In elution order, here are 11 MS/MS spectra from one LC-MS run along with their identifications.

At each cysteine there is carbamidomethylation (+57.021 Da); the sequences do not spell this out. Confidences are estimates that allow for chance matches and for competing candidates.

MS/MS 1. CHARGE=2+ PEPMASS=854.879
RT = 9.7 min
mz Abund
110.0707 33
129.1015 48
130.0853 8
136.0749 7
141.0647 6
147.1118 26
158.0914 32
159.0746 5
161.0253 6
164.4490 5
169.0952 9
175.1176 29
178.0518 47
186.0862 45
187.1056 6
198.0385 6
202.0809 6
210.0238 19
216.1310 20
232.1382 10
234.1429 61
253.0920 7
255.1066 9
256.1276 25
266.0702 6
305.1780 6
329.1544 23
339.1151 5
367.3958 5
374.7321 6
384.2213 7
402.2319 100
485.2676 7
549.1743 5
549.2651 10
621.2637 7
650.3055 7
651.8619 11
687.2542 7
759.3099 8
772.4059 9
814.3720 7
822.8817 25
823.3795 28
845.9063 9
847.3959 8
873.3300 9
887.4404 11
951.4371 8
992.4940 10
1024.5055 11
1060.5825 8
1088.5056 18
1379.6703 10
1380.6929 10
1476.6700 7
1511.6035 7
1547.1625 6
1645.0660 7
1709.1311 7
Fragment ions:
y1: 147.1118
y2: 234.1429
y3: 305.1780
y4: 402.2319
y5: 549.2651
y6: 650.3055
y9: 951.4371
y10: 1088.5056
b2: 186.0862
b6: 621.2637
y1-H2O: 129.1015
y1-NH3: 130.0853
y2-H2O: 216.1310
y4-H2O: 384.2213
y5-CH4SO: 485.2676
y9-CH4SO: 887.4404
a2: 158.0914
p-CH4SO^2: 822.8817
SA-H2O internal: 141.0647
SA internal: 159.0746
PA internal: 169.0952
SV internal: 187.1056
NS internal: 202.0809
HD internal: 253.0920
PAS internal: 256.1276
Imm-H: 110.0707
Imm-Y: 136.0749
p-CH4SO^2+i: 823.3795
Proposed sequence: NANSAYHDSVTM(+15.99)PASK
Est. probability: 0.98
Modifications: oxidation on M12
Intensity explained: 63%

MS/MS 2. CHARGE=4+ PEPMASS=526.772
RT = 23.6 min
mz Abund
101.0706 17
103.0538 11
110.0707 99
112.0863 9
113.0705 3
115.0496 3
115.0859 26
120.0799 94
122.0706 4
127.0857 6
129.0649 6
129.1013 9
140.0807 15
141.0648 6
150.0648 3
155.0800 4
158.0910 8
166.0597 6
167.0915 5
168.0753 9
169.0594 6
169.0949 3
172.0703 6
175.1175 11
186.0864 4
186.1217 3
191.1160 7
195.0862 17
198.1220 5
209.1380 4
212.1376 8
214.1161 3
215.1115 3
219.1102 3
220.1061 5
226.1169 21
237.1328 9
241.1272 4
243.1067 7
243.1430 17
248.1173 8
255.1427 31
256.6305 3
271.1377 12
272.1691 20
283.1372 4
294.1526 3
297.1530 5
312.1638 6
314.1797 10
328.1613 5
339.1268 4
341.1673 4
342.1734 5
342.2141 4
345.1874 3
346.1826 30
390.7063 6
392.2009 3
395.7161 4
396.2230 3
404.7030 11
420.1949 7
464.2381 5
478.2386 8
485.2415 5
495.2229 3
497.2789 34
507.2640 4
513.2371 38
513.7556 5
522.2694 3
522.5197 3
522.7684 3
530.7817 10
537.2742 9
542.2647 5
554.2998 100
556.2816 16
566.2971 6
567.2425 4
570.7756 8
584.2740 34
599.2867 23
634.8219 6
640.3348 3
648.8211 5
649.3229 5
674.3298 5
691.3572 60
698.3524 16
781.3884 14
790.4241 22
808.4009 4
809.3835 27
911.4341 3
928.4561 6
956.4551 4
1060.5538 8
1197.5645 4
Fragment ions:
y1: 175.1175
y2: 272.1691
y4: 497.2789
y5: 554.2998
y6: 691.3572
y6^2: 346.1826
y7: 790.4241
y7^2: 395.7161
y11: 1060.5538
y11^2: 530.7817
y12^2: 566.2971
y19^3: 640.3348
b2: 186.0864
b7: 698.3524
y2-NH3: 255.1427
y5-NH3: 537.2742
y6-NH3: 674.3298
b2-H2O: 168.0753
b2-NH3: 169.0594
b5-NH3: 513.2371
b5-H2O^2: 256.6305
b6-NH3: 584.2740
b7-NH3^2: 341.1673
b8-H2O: 808.4009
b8-NH3: 809.3835
b8-H2O^2: 404.7030
b9-NH3: 956.4551
b9-H2O^2: 478.2386
b10-H2O^2: 513.7556
b11-H2O^2: 542.2647
b12-H2O^2: 570.7756
b13-H2O: 1197.5645
b13-H2O^2: 599.2867
b14-H2O^2: 648.8211
a1: 101.0706
a2: 158.0910
p-H2O^4: 522.2694
p-NH3^4: 522.5197
GG internal: 115.0496
GP-CO internal: 127.0857
AG internal: 129.0649
GP internal: 155.0800
HG-CO internal: 167.0915
AP internal: 169.0949
GGG internal: 172.0703
FA-CO internal: 191.1160
HG internal: 195.0862
PQ-CO internal: 198.1220
VH-CO internal: 209.1380
GGV internal: 214.1161
FA internal: 219.1102
PQ internal: 226.1169
VH internal: 237.1328
AGGG internal: 243.1067
GGGV internal: 271.1377
GPQ internal: 283.1372
VHG internal: 294.1526
APQ internal: 297.1530
STR internal: 345.1874
HGPQ internal: 420.1949
Imm-H: 110.0707
Imm-R-NH3: 112.0863
Imm-F: 120.0799
p-NH3^4+i: 522.7684
b14-H2O^2+i: 649.3229
Proposed sequence: QGSTRAPQFAGGGVVHGPQPR
Est. probability: 0.99
Modifications: none
Intensity explained: 79%

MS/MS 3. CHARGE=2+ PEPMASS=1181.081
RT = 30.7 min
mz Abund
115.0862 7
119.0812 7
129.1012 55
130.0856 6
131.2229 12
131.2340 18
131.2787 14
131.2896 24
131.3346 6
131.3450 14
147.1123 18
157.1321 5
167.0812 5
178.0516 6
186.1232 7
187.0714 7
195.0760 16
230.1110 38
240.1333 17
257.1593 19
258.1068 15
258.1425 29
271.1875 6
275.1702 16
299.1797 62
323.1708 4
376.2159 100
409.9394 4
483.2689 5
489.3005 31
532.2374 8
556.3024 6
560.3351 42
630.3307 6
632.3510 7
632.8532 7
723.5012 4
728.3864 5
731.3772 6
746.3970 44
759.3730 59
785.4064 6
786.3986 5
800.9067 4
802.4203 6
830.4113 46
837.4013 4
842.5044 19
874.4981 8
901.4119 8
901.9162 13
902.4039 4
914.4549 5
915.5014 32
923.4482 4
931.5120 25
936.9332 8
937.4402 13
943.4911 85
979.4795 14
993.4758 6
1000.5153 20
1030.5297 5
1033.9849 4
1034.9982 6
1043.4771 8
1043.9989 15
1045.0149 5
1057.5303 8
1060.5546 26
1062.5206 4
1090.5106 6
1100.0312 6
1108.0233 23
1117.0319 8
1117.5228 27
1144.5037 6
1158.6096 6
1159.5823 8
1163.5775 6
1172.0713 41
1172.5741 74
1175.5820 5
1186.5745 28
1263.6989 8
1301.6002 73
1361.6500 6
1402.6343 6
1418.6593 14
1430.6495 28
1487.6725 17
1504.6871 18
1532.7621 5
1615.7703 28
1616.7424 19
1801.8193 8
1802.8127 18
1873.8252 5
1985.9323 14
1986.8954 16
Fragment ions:
y1: 147.1123
y2: 275.1702
y3: 376.2159
y4: 489.3005
y5: 560.3351
y7: 746.3970
y8: 874.4981
y9: 931.5120
y10: 1060.5546
y11: 1175.5820
y13: 1361.6500
y14: 1418.6593
b3: 299.1797
b5: 483.2689
b6: 630.3307
b7: 759.3730
b8: 830.4113
b9: 943.4911
b10: 1000.5153
b11: 1057.5303
b12: 1186.5745
b13: 1301.6002
b14: 1430.6495
b15: 1487.6725
b16: 1615.7703
b18: 1801.8193
b18^2: 901.4119
b19^2: 936.9332
b20: 1985.9323
b20^2: 993.4758
b21^2: 1043.9989
b22^2: 1108.0233
y1-H2O: 129.1012
y1-NH3: 130.0856
y2-H2O: 257.1593
y2-NH3: 258.1425
y7-H2O: 728.3864
b21-H2O^2: 1034.9982
a2: 115.0862
a3: 271.1875
a7: 731.3772
a8: 802.4203
a9: 915.5014
p-H2O^2: 1172.0713
p-NH3^2: 1172.5741
GK internal: 186.1232
GE internal: 187.0714
TQ internal: 230.1110
GEA internal: 258.1068
PSFEA internal: 532.2374
b18^2+i: 901.9162
b19^2+i: 937.4402
Proposed sequence: AARPSFEAIGGEDEGKGEAITQK
Est. probability: 0.99
Modifications: none
Intensity explained: 74%

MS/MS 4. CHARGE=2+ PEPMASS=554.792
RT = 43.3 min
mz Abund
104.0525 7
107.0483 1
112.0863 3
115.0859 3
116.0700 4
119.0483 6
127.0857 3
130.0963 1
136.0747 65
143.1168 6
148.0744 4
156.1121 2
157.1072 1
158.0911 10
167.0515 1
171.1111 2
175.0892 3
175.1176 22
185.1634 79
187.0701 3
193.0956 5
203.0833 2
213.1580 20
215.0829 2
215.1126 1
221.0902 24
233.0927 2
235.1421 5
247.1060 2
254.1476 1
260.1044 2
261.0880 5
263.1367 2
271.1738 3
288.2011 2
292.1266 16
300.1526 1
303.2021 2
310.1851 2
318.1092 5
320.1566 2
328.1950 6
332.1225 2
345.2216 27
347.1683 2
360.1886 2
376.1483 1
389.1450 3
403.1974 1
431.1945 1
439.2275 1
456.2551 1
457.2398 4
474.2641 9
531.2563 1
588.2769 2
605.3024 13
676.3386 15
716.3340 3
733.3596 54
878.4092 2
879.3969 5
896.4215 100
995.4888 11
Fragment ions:
y1: 175.1176
y2: 288.2011
y3: 345.2216
y4: 474.2641
y5: 605.3024
y6: 676.3386
y7: 733.3596
y8: 896.4215
y9: 995.4888
b2: 213.1580
y1-H2O: 157.1072
y1-NH3: 158.0911
y2-NH3: 271.1738
y3-NH3: 328.1950
y4-H2O: 456.2551
y4-NH3: 457.2398
y5-NH3: 588.2769
y7-NH3: 716.3340
y8-H2O: 878.4092
y8-NH3: 879.3969
a2: 185.1634
GL-CO internal: 143.1168
GL internal: 171.1111
AM-CO internal: 175.0892
EG internal: 187.0701
YG-CO internal: 193.0956
AM internal: 203.0833
YG internal: 221.0902
ME-CO internal: 233.0927
VY-CO internal: 235.1421
GAM internal: 260.1044
ME internal: 261.0880
VY internal: 263.1367
YGA internal: 292.1266
EGL internal: 300.1526
MEG internal: 318.1092
VYG internal: 320.1566
AME internal: 332.1225
GAME internal: 389.1450
MEGL internal: 431.1945
Imm-M: 104.0525
Imm-R-NH3: 112.0863
Imm-Y: 136.0747
Proposed sequence: IVYGAMEGLR
Est. probability: 0.99
Modifications: none
Intensity explained: 93%

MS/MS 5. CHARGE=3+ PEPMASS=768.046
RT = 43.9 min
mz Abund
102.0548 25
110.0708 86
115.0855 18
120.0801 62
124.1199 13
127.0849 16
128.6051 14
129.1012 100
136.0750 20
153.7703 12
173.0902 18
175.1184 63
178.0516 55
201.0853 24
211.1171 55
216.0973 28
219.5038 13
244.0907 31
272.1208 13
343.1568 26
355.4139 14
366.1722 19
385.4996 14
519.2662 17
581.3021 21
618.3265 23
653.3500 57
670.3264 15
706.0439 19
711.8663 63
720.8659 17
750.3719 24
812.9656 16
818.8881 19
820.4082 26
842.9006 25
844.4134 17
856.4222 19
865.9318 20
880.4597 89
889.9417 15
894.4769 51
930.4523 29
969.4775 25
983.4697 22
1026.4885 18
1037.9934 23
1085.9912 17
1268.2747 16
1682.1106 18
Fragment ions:
y1: 175.1184
y5: 653.3500
y8: 969.4775
y9: 1026.4885
y14^2: 842.9006
y17^2: 1037.9934
b4: 519.2662
b5: 618.3265
b7: 844.4134
b16^2: 930.4523
y12-H2O^2: 720.8659
b2-NH3: 211.1171
EGG internal: 244.0907
Imm-E: 102.0548
Imm-H: 110.0708
Imm-F: 120.0801
Imm-Y: 136.0750
Proposed sequence: ARYQVPERFEGGQMPLHMR
Est. probability: 0.90
Modifications: none
Intensity explained: 41%

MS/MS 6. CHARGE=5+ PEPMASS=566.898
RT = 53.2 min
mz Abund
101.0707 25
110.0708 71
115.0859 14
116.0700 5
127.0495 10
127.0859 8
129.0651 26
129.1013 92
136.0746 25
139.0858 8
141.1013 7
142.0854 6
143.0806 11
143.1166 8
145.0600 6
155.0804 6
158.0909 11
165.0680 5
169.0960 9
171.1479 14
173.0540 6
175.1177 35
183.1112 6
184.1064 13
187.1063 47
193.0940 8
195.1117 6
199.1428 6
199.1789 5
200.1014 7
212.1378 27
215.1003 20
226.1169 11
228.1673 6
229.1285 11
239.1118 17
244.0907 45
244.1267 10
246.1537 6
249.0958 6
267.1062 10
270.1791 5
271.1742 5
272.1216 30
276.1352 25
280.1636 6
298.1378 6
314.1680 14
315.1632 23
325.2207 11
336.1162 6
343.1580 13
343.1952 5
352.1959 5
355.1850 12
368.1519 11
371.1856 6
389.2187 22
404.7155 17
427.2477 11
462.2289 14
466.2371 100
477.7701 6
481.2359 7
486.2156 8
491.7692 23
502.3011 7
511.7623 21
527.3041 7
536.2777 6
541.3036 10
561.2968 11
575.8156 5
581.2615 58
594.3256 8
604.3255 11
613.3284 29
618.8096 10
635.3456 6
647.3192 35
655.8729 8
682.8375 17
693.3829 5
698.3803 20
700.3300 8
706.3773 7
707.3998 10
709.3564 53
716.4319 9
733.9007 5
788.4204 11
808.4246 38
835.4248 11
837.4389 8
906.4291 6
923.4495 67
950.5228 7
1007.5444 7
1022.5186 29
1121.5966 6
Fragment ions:
y1: 175.1177
y2: 246.1537
y4: 466.2371
y5: 581.2615
y6: 709.3564
y6^2: 355.1850
y7: 808.4246
y7^2: 404.7155
y8: 923.4495
y8^2: 462.2289
y9: 1022.5186
y9^2: 511.7623
y10^2: 561.2968
y11^2: 618.8096
y12^2: 647.3192
y13^2: 682.8375
b2: 276.1352
b3: 389.2187
b3^2: 195.1117
b4: 502.3011
b6: 716.4319
b7^2: 427.2477
b8^2: 491.7692
b9^2: 541.3036
b11^2: 613.3284
b13^2: 698.3803
b14^2: 733.9007
y1-NH3: 158.0909
y2-NH3: 229.1285
y8-NH3: 906.4291
b2-CH4SO: 212.1378
b3-CH4SO: 325.2207
b10-H2O^2: 575.8156
b11-H2O^2: 604.3255
GA-CO internal: 101.0707
AA-CO internal: 115.0859
SG-H2O internal: 127.0495
GA internal: 129.0651
AA internal: 143.0806
SG internal: 145.0600
VS-H2O internal: 169.0960
VV-CO internal: 171.1479
GD internal: 173.0540
VS internal: 187.1063
VV internal: 199.1428
GAA internal: 200.1014
DV internal: 215.1003
VK internal: 228.1673
TH internal: 239.1118
AGD internal: 244.0907
KD internal: 244.1267
HE-H2O internal: 249.0958
HE internal: 267.1062
GDV internal: 272.1216
DVV internal: 314.1680
SGLG internal: 315.1632
DGY internal: 336.1162
AGDV internal: 343.1580
DVK internal: 343.1952
LTH internal: 352.1959
THE internal: 368.1519
LTHE internal: 481.2359
Imm-H: 110.0708
Imm-Y: 136.0746
Proposed sequence: M(+15.99)KIILTHEVSGLGAAGDVVDVKDGYAR
Est. probability: 0.98
Modifications: oxidation on M1
Intensity explained: 79%

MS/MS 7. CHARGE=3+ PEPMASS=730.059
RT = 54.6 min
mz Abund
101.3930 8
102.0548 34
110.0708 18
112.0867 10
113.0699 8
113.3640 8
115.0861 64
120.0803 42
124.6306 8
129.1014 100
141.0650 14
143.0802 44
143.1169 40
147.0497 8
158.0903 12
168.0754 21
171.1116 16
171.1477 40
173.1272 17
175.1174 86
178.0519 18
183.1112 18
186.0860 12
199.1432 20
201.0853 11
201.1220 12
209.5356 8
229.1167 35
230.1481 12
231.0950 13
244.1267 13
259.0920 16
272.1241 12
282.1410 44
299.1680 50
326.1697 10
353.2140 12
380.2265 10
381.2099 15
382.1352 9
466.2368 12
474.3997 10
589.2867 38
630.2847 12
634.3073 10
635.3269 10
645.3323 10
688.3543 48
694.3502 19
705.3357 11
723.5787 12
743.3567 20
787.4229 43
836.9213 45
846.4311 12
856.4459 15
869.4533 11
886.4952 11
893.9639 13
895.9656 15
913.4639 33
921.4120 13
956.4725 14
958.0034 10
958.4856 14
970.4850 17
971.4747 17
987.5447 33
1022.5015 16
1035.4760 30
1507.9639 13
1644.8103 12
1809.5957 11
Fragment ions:
y1: 175.1174
y5: 589.2867
y6: 688.3543
y7: 787.4229
y8: 886.4952
y9: 987.5447
y15^2: 846.4311
y16^2: 895.9656
b2: 186.0860
b3: 299.1680
b9: 958.4856
y8-NH3: 869.4533
b2-H2O: 168.0754
b3-NH3: 282.1410
b4-H2O: 380.2265
b4-NH3: 381.2099
a2: 158.0903
Imm-E: 102.0548
Imm-R-NH3: 112.0867
Proposed sequence: QGLVVSDKMDKTVVVAVEDR
Est. probability: 0.99
Modifications: none
Intensity explained: 33%

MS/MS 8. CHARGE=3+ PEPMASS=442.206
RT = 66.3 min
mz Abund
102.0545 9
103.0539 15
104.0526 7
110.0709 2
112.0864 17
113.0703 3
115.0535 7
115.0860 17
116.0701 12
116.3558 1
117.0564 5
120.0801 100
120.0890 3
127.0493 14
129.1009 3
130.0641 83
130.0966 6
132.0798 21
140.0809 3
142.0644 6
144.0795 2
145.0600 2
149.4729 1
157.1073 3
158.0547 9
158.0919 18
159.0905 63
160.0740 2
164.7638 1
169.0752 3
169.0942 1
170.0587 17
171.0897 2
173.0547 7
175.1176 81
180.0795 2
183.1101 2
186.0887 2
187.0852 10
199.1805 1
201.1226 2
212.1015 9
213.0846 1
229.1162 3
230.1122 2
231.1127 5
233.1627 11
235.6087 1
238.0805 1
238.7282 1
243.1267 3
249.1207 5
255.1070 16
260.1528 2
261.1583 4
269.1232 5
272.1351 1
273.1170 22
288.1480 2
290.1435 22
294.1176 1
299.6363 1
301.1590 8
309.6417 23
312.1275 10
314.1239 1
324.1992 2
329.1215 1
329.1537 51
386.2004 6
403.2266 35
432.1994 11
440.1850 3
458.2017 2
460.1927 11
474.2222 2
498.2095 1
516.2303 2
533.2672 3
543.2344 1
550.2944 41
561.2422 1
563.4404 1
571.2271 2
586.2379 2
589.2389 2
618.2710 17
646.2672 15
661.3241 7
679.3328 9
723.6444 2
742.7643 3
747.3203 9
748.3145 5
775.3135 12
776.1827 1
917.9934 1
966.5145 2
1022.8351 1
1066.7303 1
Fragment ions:
y1: 175.1176
y2: 290.1435
y3: 403.2266
y4: 550.2944
y5: 679.3328
b2: 173.0547
b3: 329.1537
b4: 460.1927
b5: 646.2672
b6: 775.3135
y1-H2O: 157.1073
y1-NH3: 158.0919
y2-H2O: 272.1351
y2-NH3: 273.1170
y3-NH3: 386.2004
y4-NH3: 533.2672
y5-H2O: 661.3241
b3-NH3: 312.1275
a2: 145.0600
a3: 301.1590
a4: 432.1994
a6: 747.3203
LD-CO internal: 201.1226
LD internal: 229.1162
FL-CO internal: 233.1627
RM-CO internal: 260.1528
FL internal: 261.1583
RM internal: 288.1480
RMW internal: 474.2222
Imm-E: 102.0545
Imm-M: 104.0526
Imm-R-NH3: 112.0864
Imm-F: 120.0801
Imm-W: 159.0905
Proposed sequence: GDRMWEFLDR
Est. probability: 0.99
Modifications: none
Intensity explained: 61%

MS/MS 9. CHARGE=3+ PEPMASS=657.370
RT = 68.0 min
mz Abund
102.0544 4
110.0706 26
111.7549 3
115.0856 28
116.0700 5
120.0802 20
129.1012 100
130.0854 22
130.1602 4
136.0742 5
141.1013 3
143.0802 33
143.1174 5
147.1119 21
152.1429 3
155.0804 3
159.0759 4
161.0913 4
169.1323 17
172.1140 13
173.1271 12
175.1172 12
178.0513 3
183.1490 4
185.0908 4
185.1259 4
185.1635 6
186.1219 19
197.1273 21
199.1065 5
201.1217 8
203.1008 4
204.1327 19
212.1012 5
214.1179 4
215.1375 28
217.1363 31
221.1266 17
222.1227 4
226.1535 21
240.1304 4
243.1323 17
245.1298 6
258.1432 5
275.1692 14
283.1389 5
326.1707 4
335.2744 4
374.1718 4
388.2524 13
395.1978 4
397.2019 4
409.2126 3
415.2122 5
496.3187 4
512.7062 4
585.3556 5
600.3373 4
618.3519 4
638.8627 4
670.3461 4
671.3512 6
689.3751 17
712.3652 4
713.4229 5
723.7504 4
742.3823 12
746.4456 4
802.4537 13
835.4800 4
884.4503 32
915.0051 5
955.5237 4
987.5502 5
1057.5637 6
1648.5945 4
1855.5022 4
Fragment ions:
y1: 147.1119
y2: 204.1327
y3: 275.1692
y4: 388.2524
y7: 689.3751
y8: 802.4537
y16^2: 835.4800
b2: 143.0802
b3: 214.1179
b9: 884.4503
y1-H2O: 129.1012
y1-NH3: 130.0854
y3-NH3: 258.1432
y6-H2O: 600.3373
b4-H2O: 283.1389
a2: 115.0856
a3: 186.1219
LATE internal: 415.2122
Imm-E: 102.0544
Proposed sequence: AAASALRQDVGKLATELAGK
Est. probability: 0.99
Modifications: none
Intensity explained: 45%

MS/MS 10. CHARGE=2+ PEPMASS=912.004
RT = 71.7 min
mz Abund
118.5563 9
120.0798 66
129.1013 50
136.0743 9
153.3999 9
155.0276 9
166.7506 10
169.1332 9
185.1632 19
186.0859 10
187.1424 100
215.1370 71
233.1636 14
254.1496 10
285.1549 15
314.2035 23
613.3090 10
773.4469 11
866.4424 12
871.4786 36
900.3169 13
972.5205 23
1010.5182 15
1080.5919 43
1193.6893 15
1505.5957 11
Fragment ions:
y10: 1080.5919
y11: 1193.6893
b2: 215.1370
b3: 314.2035
y1-H2O: 129.1013
b6-NH3: 613.3090
a2: 187.1424
AN internal: 186.0859
VAN internal: 285.1549
Imm-Y: 136.0743
Proposed sequence: TLVANMITGVTQGYVKK
Est. probability: 0.90
Modifications: none
Intensity explained: 56%

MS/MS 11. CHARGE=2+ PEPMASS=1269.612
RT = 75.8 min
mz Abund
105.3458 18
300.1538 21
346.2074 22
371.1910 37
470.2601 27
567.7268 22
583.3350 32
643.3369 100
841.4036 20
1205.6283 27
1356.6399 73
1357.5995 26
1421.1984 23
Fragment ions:
y3: 346.2074
y6: 643.3369
y12: 1356.6399
b3: 300.1538
b4: 371.1910
b5: 470.2601
b6: 583.3350
Proposed sequence: ADIAVLEEQAAAPSLWDDPEAAQK
Est. probability: 0.90
Modifications: none
Intensity explained: 70%

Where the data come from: The sample comes from Streptomyces coelicolor A3(2). The sample: strain: A3(2); material: 70S ribosome fraction; genotype: wild type; treatment: untreated. Protein digestion was performed with trypsin. The instrument in this experiment was Q Exactive; ions were fragmented by HCD.